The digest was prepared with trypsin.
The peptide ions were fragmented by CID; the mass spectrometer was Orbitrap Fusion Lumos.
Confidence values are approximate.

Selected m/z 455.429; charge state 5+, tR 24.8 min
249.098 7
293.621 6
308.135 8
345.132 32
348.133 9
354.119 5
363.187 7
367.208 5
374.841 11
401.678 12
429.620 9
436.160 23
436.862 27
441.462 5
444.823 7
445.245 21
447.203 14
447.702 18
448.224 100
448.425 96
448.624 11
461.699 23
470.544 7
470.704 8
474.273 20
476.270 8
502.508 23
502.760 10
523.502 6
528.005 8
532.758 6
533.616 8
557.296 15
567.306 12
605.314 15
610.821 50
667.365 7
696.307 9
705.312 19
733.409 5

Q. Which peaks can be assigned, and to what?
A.
| m/z | ion |
|---|---|
| 363.187 | y3 |
| 476.270 | y4 |
| 605.314 | y5 |
| 733.409 | y6 |
| 367.208 | y6++ |
| 474.273 | y8++ |
| 567.306 | y10++ |
| 610.821 | y11++ |
| 667.365 | y12++ |
| 445.245 | y12+++ |
| 533.616 | y15+++ |
| 557.296 | y16+++ |
| 429.620 | y20^5 |
| 470.704 | b9++ |
| 249.098 | b2-H2O |
| 293.621 | b5-H2O++ |
| 461.699 | b9-H2O++ |
| 705.312 | b14-H2O++ |

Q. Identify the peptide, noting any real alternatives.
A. {"EHAEHAAGHLSADTIKEISEK": "99%"}